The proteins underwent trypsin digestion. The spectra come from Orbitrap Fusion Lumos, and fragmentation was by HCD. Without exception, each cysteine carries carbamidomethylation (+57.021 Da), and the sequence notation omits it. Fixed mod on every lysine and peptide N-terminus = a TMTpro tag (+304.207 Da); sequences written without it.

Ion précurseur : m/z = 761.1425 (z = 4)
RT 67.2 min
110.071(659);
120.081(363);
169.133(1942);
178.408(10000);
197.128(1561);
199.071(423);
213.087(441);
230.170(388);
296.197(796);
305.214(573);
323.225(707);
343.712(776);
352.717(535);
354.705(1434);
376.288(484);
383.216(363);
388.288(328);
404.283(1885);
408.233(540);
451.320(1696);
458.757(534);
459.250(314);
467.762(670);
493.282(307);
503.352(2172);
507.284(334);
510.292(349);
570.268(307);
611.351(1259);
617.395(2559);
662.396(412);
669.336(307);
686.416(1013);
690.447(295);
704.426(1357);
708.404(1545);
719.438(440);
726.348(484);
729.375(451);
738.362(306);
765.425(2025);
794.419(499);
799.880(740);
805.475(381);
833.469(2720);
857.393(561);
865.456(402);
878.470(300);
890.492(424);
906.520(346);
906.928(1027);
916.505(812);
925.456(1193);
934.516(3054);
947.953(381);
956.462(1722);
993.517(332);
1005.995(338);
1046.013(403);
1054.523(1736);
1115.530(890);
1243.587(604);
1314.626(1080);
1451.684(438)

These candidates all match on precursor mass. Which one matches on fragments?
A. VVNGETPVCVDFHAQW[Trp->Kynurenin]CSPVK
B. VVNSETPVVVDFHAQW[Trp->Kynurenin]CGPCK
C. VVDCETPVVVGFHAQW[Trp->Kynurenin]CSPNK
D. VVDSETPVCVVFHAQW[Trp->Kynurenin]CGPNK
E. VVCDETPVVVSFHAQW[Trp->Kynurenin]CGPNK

Choice B, VVNSETPVVVDFHAQW[Trp->Kynurenin]CGPCK. b and y ions matched in the spectrum: 4 for A, 24 for B, 3 for C, 4 for D and 4 for E.

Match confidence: good, 90%
Fragment annotation: imm(H) (110.071), imm(F) (120.081), int. PV-CO (169.133), int. PV (197.128), int. PVV (296.197), whole tag (305.214), y3^2 (354.705), a1 (376.288), y4^2 (383.216), b1 (404.283), y1 (451.320), b2 (503.352), int. PVVVD (510.292), y2 (611.351), b3 (617.395), b4-H2O (686.416), b4 (704.426), y3 (708.404), y9^2 (726.348), y4 (765.425), y10^2 (799.880), a5 (805.475), b5 (833.469), y11^2 (857.393), a6 (906.520), y12^2 (906.928), b6-H2O (916.505), y5 (925.456), b6 (934.516), y13-NH3^2 (947.953), y13^2 (956.462), y14^2 (1005.995), y15-NH3^2 (1046.013), y15^2 (1054.523), y6 (1115.530), y7 (1243.587), y8 (1314.626), y9 (1451.684)